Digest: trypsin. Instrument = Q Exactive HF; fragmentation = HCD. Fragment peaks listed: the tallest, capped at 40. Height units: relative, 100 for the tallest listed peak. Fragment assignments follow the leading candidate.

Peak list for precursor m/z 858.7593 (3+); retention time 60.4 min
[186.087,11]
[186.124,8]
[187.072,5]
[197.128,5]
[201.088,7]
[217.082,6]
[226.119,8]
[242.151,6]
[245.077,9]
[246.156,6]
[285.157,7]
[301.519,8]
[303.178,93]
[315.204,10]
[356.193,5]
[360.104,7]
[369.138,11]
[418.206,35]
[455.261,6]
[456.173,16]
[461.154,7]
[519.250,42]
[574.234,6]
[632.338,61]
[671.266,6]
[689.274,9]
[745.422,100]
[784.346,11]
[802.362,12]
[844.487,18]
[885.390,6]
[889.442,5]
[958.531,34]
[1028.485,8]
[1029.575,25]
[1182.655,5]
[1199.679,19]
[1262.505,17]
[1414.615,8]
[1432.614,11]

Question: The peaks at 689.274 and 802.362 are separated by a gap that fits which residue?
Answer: The spacing of 113.088 matches leucine or isoleucine (L/I), whose residue mass is 113.084.

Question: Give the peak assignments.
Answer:
246.156: y2 +AR
303.178: y3 +G
418.206: y4 +N(+0.98)
519.250: y5 +T
632.338: y6 +L
745.422: y7 +I
844.487: y8 +V
958.531: y9 +N
1029.575: y10 +A
1199.679: y12 +GL
201.088: b2 +EA
689.274: b7
802.362: b8 +L
1262.505: b12
1432.614: b14 +IG
1182.655: y12-NH3
369.138: b4-H2O
456.173: b5-H2O
671.266: b7-H2O
784.346: b8-H2O
885.390: b9-H2O
1414.615: b14-H2O
186.087: int(AN)
187.072: int(AD)
217.082: int(TD)
242.151: int(QL)
245.077: int(DE)
285.157: int(ANV)
356.193: int(GLAN)
360.104: int(DED)
461.154: int(TDED)

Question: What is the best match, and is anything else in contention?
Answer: EAADSSQLTDEDIGLANVILTN(+0.98)GAR
How sure: almost certain